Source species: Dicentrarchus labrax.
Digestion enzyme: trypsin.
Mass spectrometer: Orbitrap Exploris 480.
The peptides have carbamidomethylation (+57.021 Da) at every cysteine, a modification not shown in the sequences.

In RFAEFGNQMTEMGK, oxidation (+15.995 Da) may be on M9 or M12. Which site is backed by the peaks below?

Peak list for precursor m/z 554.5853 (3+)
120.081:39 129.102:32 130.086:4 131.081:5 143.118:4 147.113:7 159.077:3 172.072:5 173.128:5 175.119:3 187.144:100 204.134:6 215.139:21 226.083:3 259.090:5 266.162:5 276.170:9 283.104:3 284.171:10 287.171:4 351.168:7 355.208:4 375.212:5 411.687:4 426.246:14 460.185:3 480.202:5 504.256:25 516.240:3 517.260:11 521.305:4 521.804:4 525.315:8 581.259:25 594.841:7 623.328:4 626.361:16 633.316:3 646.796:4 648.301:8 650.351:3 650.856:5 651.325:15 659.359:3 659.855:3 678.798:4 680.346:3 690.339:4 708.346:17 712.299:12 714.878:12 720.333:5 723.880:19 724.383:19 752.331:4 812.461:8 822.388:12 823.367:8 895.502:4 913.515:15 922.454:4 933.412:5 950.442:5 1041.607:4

For y3 at 351.168 and y5 at 581.259, M12 gives a match and placement on M9 gives none. The modification is placed on M12, which gives RFAEFGNQMTEM[Oxidation]GK.

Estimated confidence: very high, 99%
Annotation: imm. F 120.081, y1-H2O 129.102, y1-NH3 130.086, y1 147.113, y2 204.134, y3-CH4SO 287.171, y3 351.168, b3 375.212, b4 504.256, y5-CH4SO 517.260, y5 581.259, a5 623.328, b5-H2O 633.316, y6-CH4SO 648.301, b5 651.325, a6 680.346, b6-H2O 690.339, b6 708.346, y6 712.299, b7 822.388, a8 922.454, b8-NH3 933.412, b8 950.442
Probably mixed in: TLEEFKTSVTVAAHK/3 at m/z 554.30, with b2 215.139, y2 284.171, y3 355.208, y4 426.246, y5 525.315, y6 626.361, y8 812.461, y10 1041.607